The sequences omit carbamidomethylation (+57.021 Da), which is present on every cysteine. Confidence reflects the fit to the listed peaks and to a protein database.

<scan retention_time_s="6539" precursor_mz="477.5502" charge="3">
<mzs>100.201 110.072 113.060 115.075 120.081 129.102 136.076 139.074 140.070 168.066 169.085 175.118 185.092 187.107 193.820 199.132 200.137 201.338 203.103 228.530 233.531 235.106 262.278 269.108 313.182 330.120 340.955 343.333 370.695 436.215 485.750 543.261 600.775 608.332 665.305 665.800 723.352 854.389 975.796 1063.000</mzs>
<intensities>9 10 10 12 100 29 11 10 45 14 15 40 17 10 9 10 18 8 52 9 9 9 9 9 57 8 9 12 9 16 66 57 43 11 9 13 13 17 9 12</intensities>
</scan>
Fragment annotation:
175.12: y1+ +R
313.18: y4++ +FFR
370.70: y5++ +D
436.22: y6++ +M
485.75: y7++ +V
543.26: y8++ +D
600.78: y9++ +D
665.31: y10++ +E
608.33: y4-NH3+
723.35: y5-NH3+
854.39: y6-NH3+
203.10: a2+
120.08: immonium F
665.80: y10++ isotope
Plausible peptides: {"TEDDVMDFFRR": 0.99}
Modified residues: none | Order not shown by the fragments: F8-R10

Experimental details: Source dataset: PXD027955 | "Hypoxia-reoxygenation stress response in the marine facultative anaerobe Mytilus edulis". The sample derives from Mytilus edulis. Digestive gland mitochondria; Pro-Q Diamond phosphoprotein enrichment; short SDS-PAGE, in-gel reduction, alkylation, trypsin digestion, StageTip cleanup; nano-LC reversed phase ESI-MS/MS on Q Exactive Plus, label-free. Conditions of this sample: material: digestive gland mitochondria; extract: phosphoprotein enrichment; treatment: normoxic control. Peptides were generated by digestion with trypsin.